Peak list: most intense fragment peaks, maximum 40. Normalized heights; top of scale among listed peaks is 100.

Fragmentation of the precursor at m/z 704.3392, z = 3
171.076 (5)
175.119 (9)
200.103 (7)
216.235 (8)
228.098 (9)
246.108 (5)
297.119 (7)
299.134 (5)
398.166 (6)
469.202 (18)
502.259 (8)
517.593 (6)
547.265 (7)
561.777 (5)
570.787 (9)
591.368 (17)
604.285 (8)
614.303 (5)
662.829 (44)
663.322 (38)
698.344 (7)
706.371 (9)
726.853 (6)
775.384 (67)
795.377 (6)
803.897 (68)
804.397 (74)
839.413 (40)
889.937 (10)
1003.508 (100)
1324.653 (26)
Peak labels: y1 +R = 175.119 | y6 = 706.371 | y9 +PAE = 1003.508 | y9^2 = 502.259 | y10^2 +H = 570.787 | y11^2 +S = 614.303 | y12 +P = 1324.653 | y12^2 = 662.829 | y13^2 +A = 698.344 | y14^2 +G = 726.853 | y15^2 +P = 775.384 | y16^2 +G = 803.897 | y17^2 +A = 839.413 | y18^2 +T = 889.937 | b3 +SGT = 246.108 | y10-18^2 = 561.777 | y16-17^2 = 795.377 | b3-18 = 228.098 | internal PGAPSH = 547.265 | y16^2 M+1 = 804.397
Top hit: SGTSTAGPGAPSHPAESHAHVR
How sure: 0.99
Formula: C87H135N31O31
Precursor error: +0.8 ppm
Intensity explained: 80%
Cleavages seen: 13 of 21
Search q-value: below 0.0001
Source protein: Predicted hydrolase or acyltransferase (Alpha/beta hydrolase superfamily) (FRAAL3118, Q0RL43)
Position in protein: 2-23
Organism: Frankia alni
Precursor neutral mass: 2109.996 Da
Residues the ladder does not order: S1-T3, P14-E16, S17-V21

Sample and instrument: The analysed material came from Frankia alni ACN14a. Experimental condition: strain: ACN14a. Enzyme: trypsin. Tandem mass spectra were obtained on Q Exactive.